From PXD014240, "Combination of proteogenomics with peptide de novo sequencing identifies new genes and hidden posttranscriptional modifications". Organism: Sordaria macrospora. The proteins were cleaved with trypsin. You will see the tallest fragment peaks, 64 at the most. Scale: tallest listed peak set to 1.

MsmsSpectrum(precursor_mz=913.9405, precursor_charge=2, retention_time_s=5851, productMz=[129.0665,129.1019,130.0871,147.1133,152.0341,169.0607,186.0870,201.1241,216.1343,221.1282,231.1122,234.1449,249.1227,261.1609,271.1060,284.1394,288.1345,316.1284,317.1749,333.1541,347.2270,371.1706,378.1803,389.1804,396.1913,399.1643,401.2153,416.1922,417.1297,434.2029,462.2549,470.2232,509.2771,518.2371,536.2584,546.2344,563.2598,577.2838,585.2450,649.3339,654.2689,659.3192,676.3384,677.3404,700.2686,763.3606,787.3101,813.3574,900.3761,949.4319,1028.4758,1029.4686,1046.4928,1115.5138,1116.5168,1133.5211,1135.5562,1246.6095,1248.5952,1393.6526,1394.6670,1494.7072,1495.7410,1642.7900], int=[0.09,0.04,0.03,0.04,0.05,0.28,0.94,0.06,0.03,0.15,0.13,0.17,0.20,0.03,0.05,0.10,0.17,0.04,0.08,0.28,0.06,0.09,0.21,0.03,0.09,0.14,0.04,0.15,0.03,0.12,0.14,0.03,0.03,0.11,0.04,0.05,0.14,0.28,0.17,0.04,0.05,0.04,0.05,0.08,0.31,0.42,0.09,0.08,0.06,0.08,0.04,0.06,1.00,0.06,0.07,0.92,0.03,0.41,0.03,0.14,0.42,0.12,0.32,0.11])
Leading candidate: GQFTFLSPWWDDISK (prob. 99%)
Mods: none
Elemental formula: C88H119N19O24
Precursor error: -0.6 ppm
Share of listed intensity explained: 77%
Cleavages seen: 13 of 14
Protein: Protein kinase domain-containing protein (SMACR_00176, A0A8S9A4I5)
Position in protein: 398-412
Taxon: Sordaria macrospora
Order not shown by the fragments: G1-Q2
Peak annotations: 1046.4928 y8, 186.0870 b2, 1133.5211 y9, 763.3606 y6, 1246.6095 y10, 700.2686 int. PWWDD, 333.1541 b3, 577.2838 y5, 169.0607 b2-NH3, 378.1803 int. FTF-H2O, 249.1227 int. FT, 585.2450 int. PWWD, 234.1449 y2, 416.1922 b4-H2O, 221.1282 int. FT-CO, 462.2549 y4, 563.2598 b5-H2O, 231.1122 int. FT-H2O, 434.2029 b4, 1494.7072 y12, 284.1394 int. PW, 371.1706 int. SPW, 396.1913 int. FTF, 813.3574 int. PWWDDI, 949.4319 y7, 1116.5168 y9-H2O 13C, 1115.5138 y9-H2O, 347.2270 y3, 201.1241 int. LS, 1029.4686 y8-NH3, 676.3384 b6-H2O, 316.1284 b3-NH3, 129.1019 y1-H2O, 147.1133 y1, 1028.4758 y8-H2O, 509.2771 int. FTFL, 130.0871 y1-NH3, 216.1343 y2-H2O, 261.1609 int. FL